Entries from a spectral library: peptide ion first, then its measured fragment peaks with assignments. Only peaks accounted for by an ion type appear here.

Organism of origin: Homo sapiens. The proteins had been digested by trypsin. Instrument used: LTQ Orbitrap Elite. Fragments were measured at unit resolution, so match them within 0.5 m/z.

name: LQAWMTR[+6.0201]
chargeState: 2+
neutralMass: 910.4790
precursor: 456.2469
MZ: [225.1, 242.1, 282.2, 313.1, 390.8, 399.7, 413.2, 499.2, 599.3, 600.2, 670.3, 671.5, 781.3, 798.4]
h: [96, 331, 24, 115, 47, 61, 83, 36, 237, 16, 1000, 80, 28, 25]
assignment: ["b2-NH3", "b2", "y2", "b3", "y6-H2O++", "y6++", "y3", "b4", "y4", "y4 isotope", "y5", "y5 isotope", "y6-NH3", "y6"]
How sure: 0.99

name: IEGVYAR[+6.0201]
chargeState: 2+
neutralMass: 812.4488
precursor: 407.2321
MZ: [181.1, 215.1, 243.1, 252.2, 300.1, 371.2, 397.9, 415.2, 514.3, 544.2, 571.4, 572.3, 700.4]
h: [34, 234, 418, 21, 28, 76, 382, 159, 29, 71, 1000, 93, 109]
assignment: ["y1", "a2", "b2", "y2", "b3", "a4", "parent-H2O++", "y3", "y4", "b5-H2O", "y5", "y5 isotope", "y6"]
How sure: 0.99

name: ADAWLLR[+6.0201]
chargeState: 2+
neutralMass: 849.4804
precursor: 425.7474
MZ: [164.1, 181.1, 187.0, 230.1, 258.1, 294.2, 332.8, 407.4, 408.3, 416.2, 417.0, 444.2, 539.3, 557.3, 593.5, 594.4, 652.4, 664.5, 665.5, 670.5, 671.4, 779.5, 780.6]
h: [31, 130, 229, 30, 190, 247, 233, 1000, 339, 214, 649, 151, 70, 124, 483, 80, 44, 559, 123, 102, 34, 21, 13]
assignment: ["y1-NH3", "y1", "b2", "a3", "b3", "y2", "y5++", "y3", "y3 isotope", "a4", "parent-H2O++", "b4", "b5-H2O", "b5", "y4", "y4 isotope", "b6-H2O", "y5", "y5 isotope", "b6", "b6 isotope", "y6", "y6 isotope"]
How sure: 0.99

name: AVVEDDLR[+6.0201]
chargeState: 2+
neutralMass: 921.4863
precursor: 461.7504
MZ: [143.0, 171.1, 270.2, 294.2, 376.7, 399.2, 426.3, 452.6, 514.4, 524.3, 629.3, 653.4, 654.3, 752.5, 753.4]
h: [111, 203, 107, 112, 578, 66, 55, 601, 25, 165, 76, 427, 25, 1000, 66]
assignment: ["a2", "b2", "b3", "y2", "y6++", "b4", "y7++", "parent-H2O++", "b5", "y4", "b6", "y5", "y5 isotope", "y6", "y6 isotope"]
How sure: 0.99

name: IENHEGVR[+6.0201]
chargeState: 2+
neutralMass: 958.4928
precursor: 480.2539
MZ: [181.1, 215.2, 243.0, 337.2, 359.2, 414.9, 471.1, 603.4, 623.3, 717.4, 779.4]
h: [45, 22, 39, 45, 126, 93, 1000, 55, 26, 86, 25]
assignment: ["y1", "a2", "b2", "y3", "y6++", "y7-H2O++", "parent-H2O++", "y5", "b5", "y6", "b7"]
How sure: 0.99